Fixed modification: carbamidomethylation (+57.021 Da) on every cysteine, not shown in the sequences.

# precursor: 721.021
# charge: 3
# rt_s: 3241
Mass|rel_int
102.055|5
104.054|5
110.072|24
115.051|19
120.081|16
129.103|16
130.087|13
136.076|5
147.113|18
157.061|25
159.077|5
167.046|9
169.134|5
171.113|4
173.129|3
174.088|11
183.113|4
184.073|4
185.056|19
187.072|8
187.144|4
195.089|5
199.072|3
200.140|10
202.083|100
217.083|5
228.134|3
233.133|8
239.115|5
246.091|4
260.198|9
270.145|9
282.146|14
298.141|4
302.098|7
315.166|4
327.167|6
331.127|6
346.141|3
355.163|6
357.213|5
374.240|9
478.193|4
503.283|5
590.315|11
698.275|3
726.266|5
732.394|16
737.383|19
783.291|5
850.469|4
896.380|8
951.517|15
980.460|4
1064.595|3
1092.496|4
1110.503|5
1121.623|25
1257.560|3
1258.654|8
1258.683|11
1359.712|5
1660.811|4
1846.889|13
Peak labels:
mz,ion
147.113,y1 +K
260.198,y2 +L
374.240,y3 +N
503.283,y4 +E
590.315,y5 +S
737.383,y6 +F
850.469,y7 +I
951.517,y8 +T
1064.595,y9 +I
1121.623,y10 +G
1258.683,y11 +H
1660.811,y15
1846.889,y17 +GE
202.083,b2 +SN
315.166,b3 +L
129.103,y1-18
130.087,y1-17
357.213,y3-17
184.073,b2-18
185.056,b2-17
298.141,b3-17
355.163,b4-17
174.088,a2
159.077,GE-28 internal
171.113,LG internal
187.072,GE internal
195.089,HG internal
199.072,DT-18 internal
200.140,NL-28 internal
217.083,DT internal
228.134,NL internal
239.115,TH internal
302.098,GED internal
331.127,SEN internal
478.193,FSEN internal
102.055,Imm-E
110.072,Imm-H
120.081,Imm-F
Possible identities:
- SNLGEDADTHGITIFSENLK (confidence 99%)
PTMs: none; Elemental formula: C92H145N25O35; Calculated monoisotopic mass: 2160.0335 Da; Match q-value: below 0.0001; Source protein: Competence protein ComEA helix-hairpin-helix repeat region (HMPREF9195_00859, A0AA87NN62); Position in protein: 301-320

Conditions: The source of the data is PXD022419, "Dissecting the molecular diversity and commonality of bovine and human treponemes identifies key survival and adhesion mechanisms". Sample details: material: cell pellet. The digest was prepared with trypsin. MS used: Q Exactive.